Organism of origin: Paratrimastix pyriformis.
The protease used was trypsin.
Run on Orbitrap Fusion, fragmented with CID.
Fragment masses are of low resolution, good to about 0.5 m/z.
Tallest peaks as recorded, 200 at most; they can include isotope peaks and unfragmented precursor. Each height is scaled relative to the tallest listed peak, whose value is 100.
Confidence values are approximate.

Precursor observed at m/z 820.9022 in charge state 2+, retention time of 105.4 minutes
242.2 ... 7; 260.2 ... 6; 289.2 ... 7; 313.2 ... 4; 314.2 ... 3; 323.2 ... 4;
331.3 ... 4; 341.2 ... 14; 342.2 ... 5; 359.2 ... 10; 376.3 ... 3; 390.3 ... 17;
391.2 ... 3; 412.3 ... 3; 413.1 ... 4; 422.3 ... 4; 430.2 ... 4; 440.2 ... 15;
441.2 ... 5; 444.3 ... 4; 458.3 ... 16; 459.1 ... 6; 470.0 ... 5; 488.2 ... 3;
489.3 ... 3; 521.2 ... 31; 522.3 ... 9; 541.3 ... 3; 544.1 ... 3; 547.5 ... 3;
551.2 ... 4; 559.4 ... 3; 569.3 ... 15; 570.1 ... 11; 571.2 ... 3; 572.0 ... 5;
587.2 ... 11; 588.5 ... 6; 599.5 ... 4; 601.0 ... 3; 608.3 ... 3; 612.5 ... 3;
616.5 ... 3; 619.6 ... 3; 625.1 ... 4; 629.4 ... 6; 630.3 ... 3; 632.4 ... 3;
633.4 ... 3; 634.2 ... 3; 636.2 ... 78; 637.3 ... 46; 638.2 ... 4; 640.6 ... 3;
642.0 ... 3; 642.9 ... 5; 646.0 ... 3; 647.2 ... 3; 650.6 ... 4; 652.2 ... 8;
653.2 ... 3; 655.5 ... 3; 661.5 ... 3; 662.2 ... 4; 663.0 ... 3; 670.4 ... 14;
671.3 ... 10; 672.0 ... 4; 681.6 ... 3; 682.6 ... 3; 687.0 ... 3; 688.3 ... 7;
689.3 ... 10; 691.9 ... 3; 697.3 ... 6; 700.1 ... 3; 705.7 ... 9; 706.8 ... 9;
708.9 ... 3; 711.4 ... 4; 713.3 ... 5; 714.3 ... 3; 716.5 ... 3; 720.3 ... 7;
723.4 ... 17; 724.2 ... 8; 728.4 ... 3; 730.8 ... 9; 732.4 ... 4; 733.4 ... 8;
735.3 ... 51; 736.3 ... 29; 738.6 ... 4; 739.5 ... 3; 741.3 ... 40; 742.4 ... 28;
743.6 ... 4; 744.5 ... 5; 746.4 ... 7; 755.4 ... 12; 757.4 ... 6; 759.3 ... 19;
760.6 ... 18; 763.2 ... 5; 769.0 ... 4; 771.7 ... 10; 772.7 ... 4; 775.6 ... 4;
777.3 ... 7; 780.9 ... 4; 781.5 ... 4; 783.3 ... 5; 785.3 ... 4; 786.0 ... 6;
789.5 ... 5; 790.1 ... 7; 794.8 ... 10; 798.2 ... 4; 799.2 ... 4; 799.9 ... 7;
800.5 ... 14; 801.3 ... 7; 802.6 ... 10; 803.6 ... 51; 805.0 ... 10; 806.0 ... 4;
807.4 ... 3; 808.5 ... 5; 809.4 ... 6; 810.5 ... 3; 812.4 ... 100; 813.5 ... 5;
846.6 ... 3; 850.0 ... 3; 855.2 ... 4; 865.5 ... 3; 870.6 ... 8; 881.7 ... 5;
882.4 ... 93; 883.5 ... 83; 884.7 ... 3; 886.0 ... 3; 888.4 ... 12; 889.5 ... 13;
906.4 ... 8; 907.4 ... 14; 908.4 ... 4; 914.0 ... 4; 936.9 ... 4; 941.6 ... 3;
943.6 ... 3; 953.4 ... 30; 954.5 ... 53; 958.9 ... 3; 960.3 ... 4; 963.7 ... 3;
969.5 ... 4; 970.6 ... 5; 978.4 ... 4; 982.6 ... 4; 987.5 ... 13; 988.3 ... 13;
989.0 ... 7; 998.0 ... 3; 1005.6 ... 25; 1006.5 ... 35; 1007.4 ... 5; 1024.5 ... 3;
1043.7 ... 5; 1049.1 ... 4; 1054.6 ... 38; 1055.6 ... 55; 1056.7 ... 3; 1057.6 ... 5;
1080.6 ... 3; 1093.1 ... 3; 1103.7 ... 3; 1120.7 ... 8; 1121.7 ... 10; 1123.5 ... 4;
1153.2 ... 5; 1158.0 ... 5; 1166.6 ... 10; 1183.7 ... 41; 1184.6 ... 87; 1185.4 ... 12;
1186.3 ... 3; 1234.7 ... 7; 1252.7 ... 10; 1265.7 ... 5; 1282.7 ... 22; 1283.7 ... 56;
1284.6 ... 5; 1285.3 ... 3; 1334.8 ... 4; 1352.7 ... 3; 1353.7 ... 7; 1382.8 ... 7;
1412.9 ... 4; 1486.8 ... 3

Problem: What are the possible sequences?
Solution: {"TGTVVETAFVDMTNR": "confident"}

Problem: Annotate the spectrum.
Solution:
289.2: y2+
390.3: y3+
521.2: y4+
636.2: y5+
735.3: y6+
882.4: y7+
953.4: y8+
1054.6: y9+
1183.7: y10+
1282.7: y11+
260.2: b3+
359.2: b4+
458.3: b5+
587.2: b6+
688.3: b7+
759.3: b8+
906.4: b9+
1005.6: b10+
1352.7: b13+
242.2: b3-H2O+
341.2: b4-H2O+
440.2: b5-H2O+
569.3: b6-H2O+
670.4: b7-H2O+
741.3: b8-H2O+
888.4: b9-H2O+
987.5: b10-H2O+
430.2: a5+
812.4: precursor-H2O++
391.2: y3+ isotope
441.2: b5-H2O+ isotope
459.1: b5+ isotope
522.3: y4+ isotope
736.3: y6+ isotope

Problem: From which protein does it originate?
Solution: Narbonolide/10-deoxymethynolide synthase PikA1 (PAPYR_8948, A0ABQ8U9J5), residues 2532 to 2546.

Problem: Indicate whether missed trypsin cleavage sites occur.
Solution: It has none.